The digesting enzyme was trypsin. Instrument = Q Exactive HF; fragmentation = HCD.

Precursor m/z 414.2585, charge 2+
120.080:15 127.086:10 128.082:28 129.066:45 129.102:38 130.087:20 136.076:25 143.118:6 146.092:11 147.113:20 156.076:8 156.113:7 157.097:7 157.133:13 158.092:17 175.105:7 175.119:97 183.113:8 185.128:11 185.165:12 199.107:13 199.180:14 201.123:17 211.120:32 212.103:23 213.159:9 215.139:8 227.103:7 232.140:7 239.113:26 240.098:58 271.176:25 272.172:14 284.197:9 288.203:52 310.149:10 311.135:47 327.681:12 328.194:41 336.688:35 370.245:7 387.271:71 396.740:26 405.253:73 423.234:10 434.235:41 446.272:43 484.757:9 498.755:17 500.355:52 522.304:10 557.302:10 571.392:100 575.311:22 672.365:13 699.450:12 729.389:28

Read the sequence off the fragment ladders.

Precursor m/z 414.2585, charge 2+, neutral mass 826.502 Da.

y series, C-terminal residue first, counted from water plus a proton (19.018):
y1 175.119: +156.101 = R
y2 288.203: +113.084 = L/I
y3 387.271: +99.068 = V
y4 500.355: +113.084 = L/I
y5 571.392: +71.037 = A
y6 699.450: +128.058 = Q
From the final y ion to the whole peptide (MH+): 128.06 = Q

Answer: the peptide is QQALVIR, with calculated mass 826.502 Da. The ladders do not distinguish L from I.

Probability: 99%
Peak annotations:
- 571.392: y5
- 175.119: y1
- 405.253: precursor-H2O(2+)
- 387.271: y3
- 240.098: b2-NH3
- 500.355: y4
- 288.203: y2
- 311.135: b3-NH3
- 239.113: b2-H2O
- 271.176: y2-NH3
- 158.092: y1-NH3
- 157.133: int. AL-CO
- 185.165: int. LV-CO
- 699.450: y6
- 185.128: int. AL
- 522.304: b5-H2O
- 310.149: b3-H2O
- 423.234: b4-H2O
- 213.159: int. LV
- 284.197: int. ALV
- 370.245: y3-NH3